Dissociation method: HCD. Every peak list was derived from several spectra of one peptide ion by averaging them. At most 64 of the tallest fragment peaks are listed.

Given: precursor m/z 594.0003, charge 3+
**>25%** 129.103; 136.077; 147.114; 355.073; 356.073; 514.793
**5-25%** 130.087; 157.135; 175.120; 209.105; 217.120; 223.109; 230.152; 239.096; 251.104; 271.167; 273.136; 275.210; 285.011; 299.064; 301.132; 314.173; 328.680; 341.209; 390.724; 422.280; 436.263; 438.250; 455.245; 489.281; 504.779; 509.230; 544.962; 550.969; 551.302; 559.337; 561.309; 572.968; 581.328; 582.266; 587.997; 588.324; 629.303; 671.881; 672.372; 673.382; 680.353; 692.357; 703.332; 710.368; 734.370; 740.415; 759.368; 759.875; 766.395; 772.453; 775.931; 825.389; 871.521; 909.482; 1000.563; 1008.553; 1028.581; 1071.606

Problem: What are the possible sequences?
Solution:
* TKAHGTIAEVVNHFKK | 0.99

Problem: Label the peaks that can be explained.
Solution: [(147.114, "y_1"), (275.210, "y_2"), (422.280, "y_3"), (559.337, "y_4"), (673.382, "y_5"), (772.453, "y_6"), (871.521, "y_7"), (436.263, "y_7^2"), (1000.563, "y_8"), (1071.606, "y_9"), (671.881, "y_12^2"), (740.415, "y_13^2"), (775.931, "y_14^2"), (230.152, "b_2"), (438.250, "b_4"), (390.724, "b_8^2"), (909.482, "b_9"), (455.245, "b_9^2"), (1008.553, "b_10"), (504.779, "b_10^2"), (129.103, "y_1-H2O"), (130.087, "y_1-NH3"), (328.680, "y_5-NH3^2"), (587.997, "precursor-H2O^3"), (588.324, "precursor-NH3^3"), (314.173, "int. IAE"), (672.372, "y_12^2 13C")]